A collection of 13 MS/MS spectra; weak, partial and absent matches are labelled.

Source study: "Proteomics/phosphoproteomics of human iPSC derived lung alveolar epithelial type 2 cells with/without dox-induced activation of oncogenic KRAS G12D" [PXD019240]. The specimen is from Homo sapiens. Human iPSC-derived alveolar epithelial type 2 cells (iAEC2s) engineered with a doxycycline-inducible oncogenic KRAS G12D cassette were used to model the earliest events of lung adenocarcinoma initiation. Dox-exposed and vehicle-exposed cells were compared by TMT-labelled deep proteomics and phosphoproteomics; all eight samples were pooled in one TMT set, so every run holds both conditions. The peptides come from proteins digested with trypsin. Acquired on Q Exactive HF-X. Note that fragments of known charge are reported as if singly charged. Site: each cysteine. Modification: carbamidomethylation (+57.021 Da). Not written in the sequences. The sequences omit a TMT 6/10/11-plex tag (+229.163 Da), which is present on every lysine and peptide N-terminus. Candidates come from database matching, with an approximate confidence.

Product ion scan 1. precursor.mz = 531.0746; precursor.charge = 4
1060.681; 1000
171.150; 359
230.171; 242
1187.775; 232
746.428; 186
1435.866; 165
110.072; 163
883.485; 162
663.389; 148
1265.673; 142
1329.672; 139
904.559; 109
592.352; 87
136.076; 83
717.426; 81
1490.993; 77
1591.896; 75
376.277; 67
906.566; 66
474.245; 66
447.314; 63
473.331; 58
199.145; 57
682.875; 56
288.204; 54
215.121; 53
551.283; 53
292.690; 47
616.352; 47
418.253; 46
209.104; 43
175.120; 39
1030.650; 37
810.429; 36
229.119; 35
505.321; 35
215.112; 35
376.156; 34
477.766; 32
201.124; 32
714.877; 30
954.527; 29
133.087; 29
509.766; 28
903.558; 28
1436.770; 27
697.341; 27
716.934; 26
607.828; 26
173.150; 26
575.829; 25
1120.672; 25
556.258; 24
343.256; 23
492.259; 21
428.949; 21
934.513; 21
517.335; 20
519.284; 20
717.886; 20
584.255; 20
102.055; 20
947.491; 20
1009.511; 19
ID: unassigned

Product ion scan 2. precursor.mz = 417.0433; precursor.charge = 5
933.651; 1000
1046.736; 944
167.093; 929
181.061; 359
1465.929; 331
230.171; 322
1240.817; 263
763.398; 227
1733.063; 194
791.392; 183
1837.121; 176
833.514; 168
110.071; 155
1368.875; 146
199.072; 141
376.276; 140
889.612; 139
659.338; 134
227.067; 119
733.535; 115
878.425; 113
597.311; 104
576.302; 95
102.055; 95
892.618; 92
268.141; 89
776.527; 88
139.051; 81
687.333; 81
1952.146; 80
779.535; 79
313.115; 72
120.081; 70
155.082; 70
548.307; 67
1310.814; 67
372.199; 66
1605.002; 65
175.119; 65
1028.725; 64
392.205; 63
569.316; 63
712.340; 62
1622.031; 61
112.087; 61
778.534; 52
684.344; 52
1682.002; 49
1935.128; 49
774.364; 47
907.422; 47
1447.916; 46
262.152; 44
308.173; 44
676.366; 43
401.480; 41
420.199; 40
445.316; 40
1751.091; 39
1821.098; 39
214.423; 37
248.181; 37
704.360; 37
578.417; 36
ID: unidentified

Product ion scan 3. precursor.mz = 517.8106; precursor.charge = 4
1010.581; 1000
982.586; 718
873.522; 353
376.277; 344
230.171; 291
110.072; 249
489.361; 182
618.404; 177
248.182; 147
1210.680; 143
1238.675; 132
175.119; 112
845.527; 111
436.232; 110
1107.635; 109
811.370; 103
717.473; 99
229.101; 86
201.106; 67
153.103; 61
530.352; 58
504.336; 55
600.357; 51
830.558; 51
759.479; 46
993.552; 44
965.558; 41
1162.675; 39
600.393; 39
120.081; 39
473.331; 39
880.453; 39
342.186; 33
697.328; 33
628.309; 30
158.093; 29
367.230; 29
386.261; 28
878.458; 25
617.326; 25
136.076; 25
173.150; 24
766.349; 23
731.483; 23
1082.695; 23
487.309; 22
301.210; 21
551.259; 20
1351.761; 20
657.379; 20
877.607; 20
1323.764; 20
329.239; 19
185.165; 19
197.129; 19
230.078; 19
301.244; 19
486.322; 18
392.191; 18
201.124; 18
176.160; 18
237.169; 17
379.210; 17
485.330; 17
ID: not identified

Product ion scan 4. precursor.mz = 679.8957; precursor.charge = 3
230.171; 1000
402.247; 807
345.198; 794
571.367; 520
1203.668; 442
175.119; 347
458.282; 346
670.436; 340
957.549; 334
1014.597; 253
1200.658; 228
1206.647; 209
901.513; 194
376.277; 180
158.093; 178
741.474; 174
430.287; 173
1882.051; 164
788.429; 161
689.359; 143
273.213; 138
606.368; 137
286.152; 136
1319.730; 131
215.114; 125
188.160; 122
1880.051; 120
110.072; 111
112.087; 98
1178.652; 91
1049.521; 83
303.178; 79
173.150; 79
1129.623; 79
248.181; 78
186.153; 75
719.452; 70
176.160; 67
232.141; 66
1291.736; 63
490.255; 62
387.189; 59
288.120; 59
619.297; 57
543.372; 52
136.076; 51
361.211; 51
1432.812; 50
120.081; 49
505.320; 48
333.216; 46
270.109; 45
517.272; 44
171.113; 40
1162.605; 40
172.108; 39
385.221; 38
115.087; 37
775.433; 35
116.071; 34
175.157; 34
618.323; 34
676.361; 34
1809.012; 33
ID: none found

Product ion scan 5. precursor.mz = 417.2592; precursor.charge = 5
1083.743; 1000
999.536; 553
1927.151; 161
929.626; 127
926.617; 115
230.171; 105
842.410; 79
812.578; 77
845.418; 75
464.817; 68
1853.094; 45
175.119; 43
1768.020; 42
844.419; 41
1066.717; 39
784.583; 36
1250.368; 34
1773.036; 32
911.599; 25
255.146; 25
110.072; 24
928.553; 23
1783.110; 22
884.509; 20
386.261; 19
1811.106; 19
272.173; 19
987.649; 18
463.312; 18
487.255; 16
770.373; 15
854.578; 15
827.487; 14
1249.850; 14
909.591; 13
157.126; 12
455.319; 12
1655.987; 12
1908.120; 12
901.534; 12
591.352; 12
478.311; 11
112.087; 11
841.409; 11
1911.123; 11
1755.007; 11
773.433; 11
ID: none found

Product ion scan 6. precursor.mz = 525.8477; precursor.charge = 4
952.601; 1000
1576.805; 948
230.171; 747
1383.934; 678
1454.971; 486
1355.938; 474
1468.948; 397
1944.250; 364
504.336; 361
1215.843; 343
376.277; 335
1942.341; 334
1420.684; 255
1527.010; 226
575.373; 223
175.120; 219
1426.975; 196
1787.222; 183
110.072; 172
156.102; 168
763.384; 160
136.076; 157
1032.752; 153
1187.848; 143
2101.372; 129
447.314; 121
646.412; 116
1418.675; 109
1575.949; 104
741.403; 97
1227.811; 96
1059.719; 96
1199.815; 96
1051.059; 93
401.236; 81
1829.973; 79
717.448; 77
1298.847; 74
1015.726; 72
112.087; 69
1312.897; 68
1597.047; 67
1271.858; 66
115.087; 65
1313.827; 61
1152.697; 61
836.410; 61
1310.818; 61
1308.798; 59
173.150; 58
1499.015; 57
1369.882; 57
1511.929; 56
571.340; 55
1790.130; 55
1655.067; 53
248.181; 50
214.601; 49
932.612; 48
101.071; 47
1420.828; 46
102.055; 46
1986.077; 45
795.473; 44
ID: no reliable match

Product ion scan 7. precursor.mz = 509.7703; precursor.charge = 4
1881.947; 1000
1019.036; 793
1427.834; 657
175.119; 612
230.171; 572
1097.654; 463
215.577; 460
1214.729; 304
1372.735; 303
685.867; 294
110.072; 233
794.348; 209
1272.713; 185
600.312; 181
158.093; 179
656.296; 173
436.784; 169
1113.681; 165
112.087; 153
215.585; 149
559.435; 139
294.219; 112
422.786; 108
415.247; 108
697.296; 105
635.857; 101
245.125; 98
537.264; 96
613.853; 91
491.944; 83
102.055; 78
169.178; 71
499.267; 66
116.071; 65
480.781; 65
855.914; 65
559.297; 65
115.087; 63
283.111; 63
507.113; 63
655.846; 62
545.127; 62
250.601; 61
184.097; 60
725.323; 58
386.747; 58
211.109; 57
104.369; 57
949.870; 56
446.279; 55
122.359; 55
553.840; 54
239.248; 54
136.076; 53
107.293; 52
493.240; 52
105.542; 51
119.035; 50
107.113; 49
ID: no peptide assigned

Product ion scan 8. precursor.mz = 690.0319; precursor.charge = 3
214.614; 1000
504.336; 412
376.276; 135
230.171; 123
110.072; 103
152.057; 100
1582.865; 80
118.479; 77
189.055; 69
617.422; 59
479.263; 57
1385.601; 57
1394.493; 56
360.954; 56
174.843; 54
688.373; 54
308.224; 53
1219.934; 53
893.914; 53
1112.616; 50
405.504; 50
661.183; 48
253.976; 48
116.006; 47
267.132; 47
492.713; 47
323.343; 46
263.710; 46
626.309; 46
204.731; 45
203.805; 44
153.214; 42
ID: unknown

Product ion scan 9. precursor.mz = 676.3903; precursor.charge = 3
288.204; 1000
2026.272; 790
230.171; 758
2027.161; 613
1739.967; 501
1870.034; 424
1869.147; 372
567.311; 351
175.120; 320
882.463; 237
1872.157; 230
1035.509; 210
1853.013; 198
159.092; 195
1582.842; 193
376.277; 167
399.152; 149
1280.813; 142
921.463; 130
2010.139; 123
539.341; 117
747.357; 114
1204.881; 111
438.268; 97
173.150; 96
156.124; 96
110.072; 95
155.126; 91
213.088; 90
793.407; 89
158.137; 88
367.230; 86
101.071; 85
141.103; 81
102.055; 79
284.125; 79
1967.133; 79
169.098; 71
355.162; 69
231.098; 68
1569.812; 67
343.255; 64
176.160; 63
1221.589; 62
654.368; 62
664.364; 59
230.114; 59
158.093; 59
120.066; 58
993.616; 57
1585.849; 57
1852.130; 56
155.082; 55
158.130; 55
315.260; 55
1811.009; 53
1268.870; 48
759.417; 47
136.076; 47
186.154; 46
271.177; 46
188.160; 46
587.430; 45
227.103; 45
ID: LCEDKYKDLR
Chance of being right: 65%
Peak assignments: 102.055 -> E immonium, 136.076 -> Y immonium, 158.093 -> y1-NH3, 175.120 -> y1, 230.171 -> intact tag, 271.177 -> y2-NH3, 288.204 -> y2, 315.260 -> a1, 343.255 -> b1, 747.357 -> b4, 993.616 -> int. DKYK, 1280.813 -> y6, 1739.967 -> b8, 2027.161 -> prec

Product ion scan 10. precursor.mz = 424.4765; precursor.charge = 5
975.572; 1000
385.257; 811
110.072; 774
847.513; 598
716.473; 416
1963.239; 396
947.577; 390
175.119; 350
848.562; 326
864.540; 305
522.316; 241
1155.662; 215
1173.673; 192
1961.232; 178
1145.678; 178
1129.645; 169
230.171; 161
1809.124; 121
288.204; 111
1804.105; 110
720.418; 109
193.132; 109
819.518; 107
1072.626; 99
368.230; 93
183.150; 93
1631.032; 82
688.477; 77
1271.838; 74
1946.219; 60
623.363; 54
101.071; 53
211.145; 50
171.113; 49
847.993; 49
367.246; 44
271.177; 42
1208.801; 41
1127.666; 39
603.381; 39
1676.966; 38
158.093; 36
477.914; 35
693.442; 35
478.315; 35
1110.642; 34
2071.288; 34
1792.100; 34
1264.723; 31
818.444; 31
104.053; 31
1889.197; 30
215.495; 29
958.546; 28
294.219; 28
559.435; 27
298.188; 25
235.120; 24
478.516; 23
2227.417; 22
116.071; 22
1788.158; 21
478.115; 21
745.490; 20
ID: no confident match

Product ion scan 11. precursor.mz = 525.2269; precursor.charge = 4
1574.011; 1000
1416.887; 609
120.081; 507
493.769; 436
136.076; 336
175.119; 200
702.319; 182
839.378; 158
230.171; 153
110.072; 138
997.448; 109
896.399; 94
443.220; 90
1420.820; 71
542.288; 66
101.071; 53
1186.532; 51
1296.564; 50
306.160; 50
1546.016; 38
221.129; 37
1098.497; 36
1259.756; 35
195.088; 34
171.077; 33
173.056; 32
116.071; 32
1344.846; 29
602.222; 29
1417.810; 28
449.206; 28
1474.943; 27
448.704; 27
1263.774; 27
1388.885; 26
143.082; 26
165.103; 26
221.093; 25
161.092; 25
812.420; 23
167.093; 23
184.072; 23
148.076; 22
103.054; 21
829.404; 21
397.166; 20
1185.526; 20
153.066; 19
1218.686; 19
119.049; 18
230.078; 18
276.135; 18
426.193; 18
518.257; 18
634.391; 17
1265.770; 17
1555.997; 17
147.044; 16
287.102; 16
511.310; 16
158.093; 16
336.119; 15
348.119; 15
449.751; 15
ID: unknown

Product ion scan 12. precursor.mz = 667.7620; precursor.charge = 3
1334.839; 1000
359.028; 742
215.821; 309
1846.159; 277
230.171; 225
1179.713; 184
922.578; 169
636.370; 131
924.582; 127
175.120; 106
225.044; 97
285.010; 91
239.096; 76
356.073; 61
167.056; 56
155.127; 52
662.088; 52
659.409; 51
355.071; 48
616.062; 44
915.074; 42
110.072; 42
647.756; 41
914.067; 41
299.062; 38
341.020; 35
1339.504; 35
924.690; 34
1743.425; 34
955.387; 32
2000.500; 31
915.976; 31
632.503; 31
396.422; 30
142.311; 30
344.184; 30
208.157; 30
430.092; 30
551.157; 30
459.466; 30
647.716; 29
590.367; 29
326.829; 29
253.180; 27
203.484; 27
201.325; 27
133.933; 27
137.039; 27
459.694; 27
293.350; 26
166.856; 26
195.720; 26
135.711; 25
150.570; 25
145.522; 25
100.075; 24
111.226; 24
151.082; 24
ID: no peptide assigned

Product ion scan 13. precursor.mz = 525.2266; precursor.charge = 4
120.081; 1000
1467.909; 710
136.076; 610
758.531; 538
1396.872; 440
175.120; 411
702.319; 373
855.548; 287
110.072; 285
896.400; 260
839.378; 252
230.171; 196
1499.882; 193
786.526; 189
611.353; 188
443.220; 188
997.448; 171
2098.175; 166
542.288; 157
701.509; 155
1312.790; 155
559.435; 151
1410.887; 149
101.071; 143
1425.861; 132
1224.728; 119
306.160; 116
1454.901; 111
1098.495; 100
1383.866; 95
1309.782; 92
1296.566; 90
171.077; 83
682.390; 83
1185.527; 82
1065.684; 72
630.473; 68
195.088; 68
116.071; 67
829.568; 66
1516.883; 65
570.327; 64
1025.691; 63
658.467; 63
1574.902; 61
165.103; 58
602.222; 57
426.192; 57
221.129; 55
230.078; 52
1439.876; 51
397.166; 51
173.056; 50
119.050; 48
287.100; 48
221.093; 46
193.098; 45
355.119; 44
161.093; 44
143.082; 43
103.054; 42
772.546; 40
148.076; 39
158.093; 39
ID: unknown